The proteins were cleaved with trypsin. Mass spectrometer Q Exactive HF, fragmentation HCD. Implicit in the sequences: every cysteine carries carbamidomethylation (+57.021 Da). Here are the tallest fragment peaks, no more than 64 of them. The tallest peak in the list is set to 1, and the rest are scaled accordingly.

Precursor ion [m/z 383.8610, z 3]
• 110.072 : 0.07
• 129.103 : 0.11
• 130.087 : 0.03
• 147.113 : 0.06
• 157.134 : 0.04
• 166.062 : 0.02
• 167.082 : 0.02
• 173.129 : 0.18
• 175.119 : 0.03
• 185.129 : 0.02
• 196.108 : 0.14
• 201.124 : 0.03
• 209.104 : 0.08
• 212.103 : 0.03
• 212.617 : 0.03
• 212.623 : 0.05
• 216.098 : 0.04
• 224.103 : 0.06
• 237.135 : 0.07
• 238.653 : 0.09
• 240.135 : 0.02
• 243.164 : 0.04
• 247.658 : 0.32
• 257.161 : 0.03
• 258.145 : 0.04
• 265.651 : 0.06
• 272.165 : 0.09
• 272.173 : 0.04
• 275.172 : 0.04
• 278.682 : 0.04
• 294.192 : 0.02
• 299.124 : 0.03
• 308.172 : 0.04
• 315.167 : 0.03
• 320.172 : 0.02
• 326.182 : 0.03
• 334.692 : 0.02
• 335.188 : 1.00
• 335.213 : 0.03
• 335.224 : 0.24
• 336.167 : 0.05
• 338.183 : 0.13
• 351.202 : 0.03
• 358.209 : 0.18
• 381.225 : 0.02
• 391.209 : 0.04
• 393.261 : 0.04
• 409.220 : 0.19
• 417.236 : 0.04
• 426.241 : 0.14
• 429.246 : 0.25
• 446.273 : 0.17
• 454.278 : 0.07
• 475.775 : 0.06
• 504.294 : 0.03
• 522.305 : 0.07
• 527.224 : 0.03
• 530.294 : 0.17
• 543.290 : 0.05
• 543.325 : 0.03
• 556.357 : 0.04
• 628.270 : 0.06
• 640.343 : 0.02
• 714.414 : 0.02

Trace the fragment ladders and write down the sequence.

The precursor ion at m/z 383.8610 carries charge 3+, so its neutral mass is 1148.561 Da.

Here is the y series, read from the C-terminus and starting from water plus a proton (19.018):
y1 147.113: +128.095 = K
y2 275.172: +128.059 = Q
y ion 527.224: +252.052 = an unresolved gap
y ion 628.270: +101.046 = T
Beyond the last y ion, up to the whole peptide (MH+): 521.30 = an unresolved gap

With a proton (1.007) as the starting point, the b ladder from the N-terminus reads:
b2 201.124: +200.117 = tentatively L/I + S, or T + V, order unknown
b3 338.183: +137.059 = H
b4 409.220: +71.037 = A
b5 522.305: +113.085 = L/I

Combined: (200.117 Da)HALT(252.052 Da)QK. These steps give only the mass of each gap. Any L could be I.

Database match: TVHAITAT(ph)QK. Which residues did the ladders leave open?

The gap of 200.117 is TV, calculated 200.116.
The gap of 252.052 is AT(ph), calculated 252.051.
Its calculated mass is 1148.559 Da, and the precursor gives 1148.561.

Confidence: secure
Assigned peaks: 147.113 (y1) | 275.172 (y2) | 527.224 (y4) | 628.270 (y5) | 201.124 (b2) | 338.183 (b3) | 409.220 (b4) | 522.305 (b5) | 129.103 (y1-H2O) | 130.087 (y1-NH3) | 257.161 (y2-H2O) | 258.145 (y2-NH3) | 358.209 (y3-H3PO4) | 429.246 (y4-H3PO4) | 530.294 (y5-H3PO4) | 265.651 (y5-H3PO4 2+) | 714.414 (y7-H3PO4) | 426.241 (y8-H3PO4 2+) | 475.775 (y9-H3PO4 2+) | 320.172 (b3-H2O) | 391.209 (b4-H2O) | 196.108 (b4-H2O 2+) | 504.294 (b5-H2O) | 173.129 (a2) | 381.225 (a4) | 351.202 (parent-H3PO4 3+) | 308.172 (int VHA) | 110.072 (Imm-H)